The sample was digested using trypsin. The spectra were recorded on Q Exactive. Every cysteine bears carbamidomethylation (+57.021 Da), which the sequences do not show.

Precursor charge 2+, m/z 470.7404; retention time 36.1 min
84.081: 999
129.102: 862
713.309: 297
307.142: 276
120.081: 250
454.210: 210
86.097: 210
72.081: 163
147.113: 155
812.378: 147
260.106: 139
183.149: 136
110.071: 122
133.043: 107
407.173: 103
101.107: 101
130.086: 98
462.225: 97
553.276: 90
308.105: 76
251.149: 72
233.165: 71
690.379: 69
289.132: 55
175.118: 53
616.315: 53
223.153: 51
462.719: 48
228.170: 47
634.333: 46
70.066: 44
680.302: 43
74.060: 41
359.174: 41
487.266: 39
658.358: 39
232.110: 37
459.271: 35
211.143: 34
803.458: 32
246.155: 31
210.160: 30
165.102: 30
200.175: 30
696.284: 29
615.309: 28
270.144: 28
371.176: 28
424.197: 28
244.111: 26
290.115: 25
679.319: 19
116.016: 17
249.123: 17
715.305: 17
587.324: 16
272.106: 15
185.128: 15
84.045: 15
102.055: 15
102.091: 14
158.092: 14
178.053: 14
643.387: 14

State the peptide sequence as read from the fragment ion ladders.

Taking the precursor at m/z 470.7404 with its charge of 2+, we get a neutral mass of 939.466 Da.

y ions read from the C-terminal end; the starting point is water plus a proton (19.018):
y1 147.113: +128.095 = K
y2 307.142: +160.029 = C(+57.02)
y3 454.210: +147.068 = F
y4 553.276: +99.066 = V
y5 713.309: +160.033 = C(+57.02)
y6 812.378: +99.069 = V
MH+ exceeds the last y ion by 128.10, corresponding to K

The b series goes from the N-terminus, and its starting value is a proton (1.007):
b2 228.170: +227.163 = tentatively K + V, order unknown
b4 487.266: +259.096 = tentatively C(+57.02) + V, or M + Q, order unknown
b5 634.333: +147.067 = F
Spacing between the final b ion and MH+ minus water: 288.13 = tentatively C(+57.02) + K, order unknown

It matches KVCVFCK, which is 939.467 Da by calculation.

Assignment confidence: very strong
Peak identities: 147.113 (y1), 307.142 (y2), 454.210 (y3), 553.276 (y4), 713.309 (y5), 812.378 (y6), 228.170 (b2), 487.266 (b4), 634.333 (b5), 129.102 (y1-H2O), 130.086 (y1-NH3), 289.132 (y2-H2O), 290.115 (y2-NH3), 696.284 (y5-NH3), 210.160 (b2-H2O), 211.143 (b2-NH3), 371.176 (b3-NH3), 101.107 (a1), 200.175 (a2), 459.271 (a4), 462.225 (p-NH3 2+), 359.174 (int. VCV), 407.173 (int. CVF), 72.081 (immonium V), 84.081 (immonium K-NH3), 120.081 (immonium F), 133.043 (immonium C(cam))